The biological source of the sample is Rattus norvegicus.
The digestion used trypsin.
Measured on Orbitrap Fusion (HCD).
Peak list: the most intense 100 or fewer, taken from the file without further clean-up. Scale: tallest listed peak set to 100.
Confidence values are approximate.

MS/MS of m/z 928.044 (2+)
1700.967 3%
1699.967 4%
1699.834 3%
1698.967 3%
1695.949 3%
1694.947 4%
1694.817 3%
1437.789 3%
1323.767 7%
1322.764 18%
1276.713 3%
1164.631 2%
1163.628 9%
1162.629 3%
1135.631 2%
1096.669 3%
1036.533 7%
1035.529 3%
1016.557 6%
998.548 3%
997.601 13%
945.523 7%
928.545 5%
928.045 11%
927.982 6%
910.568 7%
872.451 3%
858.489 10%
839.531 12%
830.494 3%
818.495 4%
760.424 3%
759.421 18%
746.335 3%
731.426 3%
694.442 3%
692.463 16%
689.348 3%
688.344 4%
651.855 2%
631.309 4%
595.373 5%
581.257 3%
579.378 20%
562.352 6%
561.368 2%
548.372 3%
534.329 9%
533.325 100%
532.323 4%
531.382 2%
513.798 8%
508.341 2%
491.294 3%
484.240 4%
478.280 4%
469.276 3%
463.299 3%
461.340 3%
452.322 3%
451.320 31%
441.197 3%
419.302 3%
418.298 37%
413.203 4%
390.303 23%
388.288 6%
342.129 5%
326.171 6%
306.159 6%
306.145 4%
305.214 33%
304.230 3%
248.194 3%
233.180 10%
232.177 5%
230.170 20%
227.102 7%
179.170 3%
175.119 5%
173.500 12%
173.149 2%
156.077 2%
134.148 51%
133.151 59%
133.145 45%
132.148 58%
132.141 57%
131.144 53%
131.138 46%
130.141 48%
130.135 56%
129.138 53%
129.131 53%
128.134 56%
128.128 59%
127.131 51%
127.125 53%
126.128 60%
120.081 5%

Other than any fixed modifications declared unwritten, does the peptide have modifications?
Yes. Mods: a TMTpro tag on the N-terminus and a TMTpro tag on K11.

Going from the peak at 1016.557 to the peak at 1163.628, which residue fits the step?
Subtraction gives 147.071, which matches the residue mass of phenylalanine (F) (147.068).

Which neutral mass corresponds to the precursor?
1854.073 Da = 2 × (m/z − 1.00728).

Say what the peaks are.
533.33 [b2], 126.13 [reporter ion], 128.13 [reporter ion], 133.15 [reporter ion], 132.15 [reporter ion], 132.14 [reporter ion], 130.14 [reporter ion], 128.13 [reporter ion], 129.13 [reporter ion], 129.14 [reporter ion], 127.13 [reporter ion], 131.14 [reporter ion], 134.15 [reporter ion], 127.13 [reporter ion], 130.14 [reporter ion], 131.14 [reporter ion], 133.15 [reporter ion], 418.30 [b1], 305.21 [cleaved tag], 451.32 [y1], 390.30 [a1], 579.38 [y2], 759.42 [b4], 1322.76 [y9], 692.46 [y3], 997.60 [y6], 839.53 [y4], 928.05 [p++], 858.49 [b5], 1163.63 [b8], 534.33 [b2 isotope], 227.10 [PE internal], 910.57 [y5], 1323.77 [y9 isotope], 945.52 [b6], 326.17 [PEV internal], 562.35 [y2-NH3], 1016.56 [b7], 928.55 [p++ isotope], 120.08 [imm F], 342.13 [DPE internal], 484.24 [PEVSA internal], 631.31 [PEVSAF internal], 306.15 [SAF internal], 413.20 [PEVS internal], 1096.67 [y7], 731.43 [a4], 998.55 [b7-H2O], 1276.71 [b9], 1437.79 [y10], 452.32 [y1 isotope], 760.42 [b4 isotope], 830.49 [a5], 441.20 [DPEV internal], 419.30 [b1 isotope], 561.37 [y2-H2O], 1135.63 [a8], 1164.63 [b8 isotope]

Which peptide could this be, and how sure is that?
(+304.21)-IDPEVSAFLQK(+304.21)
Confidence: 99%
Lower-ranked matches: n/a

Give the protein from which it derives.
Phosphomannomutase (Pmm1, A6HT35), residues 31 to 41.

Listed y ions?
y1, y2, y3, y4, y5, y6, y7, y9 and y10.

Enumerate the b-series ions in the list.
b1, b2, b4, b5, b6, b7, b8 and b9.

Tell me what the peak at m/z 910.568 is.
Peak at m/z 910.568, assigned y5: the last 5 residues (AFLQK), charge 1+.